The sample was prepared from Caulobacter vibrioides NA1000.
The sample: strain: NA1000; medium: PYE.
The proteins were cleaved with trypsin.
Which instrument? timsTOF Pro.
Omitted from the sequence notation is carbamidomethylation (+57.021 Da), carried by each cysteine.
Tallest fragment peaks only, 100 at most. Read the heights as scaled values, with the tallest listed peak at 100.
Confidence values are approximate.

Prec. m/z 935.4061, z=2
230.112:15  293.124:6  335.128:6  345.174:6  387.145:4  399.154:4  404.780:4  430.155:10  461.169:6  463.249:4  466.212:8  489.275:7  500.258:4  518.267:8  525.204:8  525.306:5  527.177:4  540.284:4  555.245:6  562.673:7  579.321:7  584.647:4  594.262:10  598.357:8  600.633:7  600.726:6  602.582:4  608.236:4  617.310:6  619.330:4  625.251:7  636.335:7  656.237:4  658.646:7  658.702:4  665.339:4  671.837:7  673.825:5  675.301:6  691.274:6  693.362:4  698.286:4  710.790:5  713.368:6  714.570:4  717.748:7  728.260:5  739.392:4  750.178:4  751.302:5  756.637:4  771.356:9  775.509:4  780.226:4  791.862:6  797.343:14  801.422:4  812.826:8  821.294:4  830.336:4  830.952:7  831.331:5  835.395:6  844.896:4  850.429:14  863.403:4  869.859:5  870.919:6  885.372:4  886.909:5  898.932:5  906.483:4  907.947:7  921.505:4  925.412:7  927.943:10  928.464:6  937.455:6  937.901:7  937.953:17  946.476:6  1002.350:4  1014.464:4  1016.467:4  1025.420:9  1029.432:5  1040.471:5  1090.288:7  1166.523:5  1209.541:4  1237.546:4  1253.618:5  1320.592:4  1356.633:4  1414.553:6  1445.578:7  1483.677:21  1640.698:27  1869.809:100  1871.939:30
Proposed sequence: SGSNDFTFALHGNYEPN, 30%
Measured neutral mass: 1868.798 Da
Assignments: 230.112 -> y2, 461.169 -> b5, 608.236 -> b6, 691.274 -> b7-H2O, 830.336 -> y7, 925.412 -> y8-H2O, 1014.464 -> y9, 1040.471 -> b10, 1640.698 -> b15, 1869.809 -> p